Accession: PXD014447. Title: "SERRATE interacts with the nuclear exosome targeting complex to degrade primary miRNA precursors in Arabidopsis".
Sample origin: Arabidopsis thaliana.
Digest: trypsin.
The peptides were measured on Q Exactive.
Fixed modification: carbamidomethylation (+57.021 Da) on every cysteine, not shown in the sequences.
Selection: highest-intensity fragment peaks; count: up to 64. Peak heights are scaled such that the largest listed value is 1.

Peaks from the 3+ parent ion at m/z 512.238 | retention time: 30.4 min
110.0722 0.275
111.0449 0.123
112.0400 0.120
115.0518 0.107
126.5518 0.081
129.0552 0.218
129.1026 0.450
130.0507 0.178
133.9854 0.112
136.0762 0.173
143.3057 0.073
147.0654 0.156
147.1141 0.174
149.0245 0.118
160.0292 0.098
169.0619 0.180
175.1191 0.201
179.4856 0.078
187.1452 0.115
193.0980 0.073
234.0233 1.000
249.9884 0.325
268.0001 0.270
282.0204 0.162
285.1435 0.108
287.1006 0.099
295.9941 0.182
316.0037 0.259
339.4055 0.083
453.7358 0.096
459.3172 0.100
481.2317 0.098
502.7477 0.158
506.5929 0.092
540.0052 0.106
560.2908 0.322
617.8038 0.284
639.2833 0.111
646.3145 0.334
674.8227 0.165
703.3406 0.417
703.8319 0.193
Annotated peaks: y1 at 147.1141 | y3 at 459.3172 | y8^2+ at 453.7358 | y10^2+ at 560.2908 | y11^2+ at 617.8038 | y12^2+ at 646.3145 | y13^2+ at 674.8227 | y14^2+ at 703.3406 | b1 at 130.0507 | y1-H2O at 129.1026 | b2-H2O at 169.0619 | int GGGD at 287.1006
Peptide: [Acetyl]-SGGGDVNMSGGDRRK, probability 99%
Modified residues: acetylation on the N-terminus; Chemical formula: C58H99N23O24S; Calculated mass: 1533.6954 Da; Cleavages seen: 8 of 14; Neutral mass: 1533.692 Da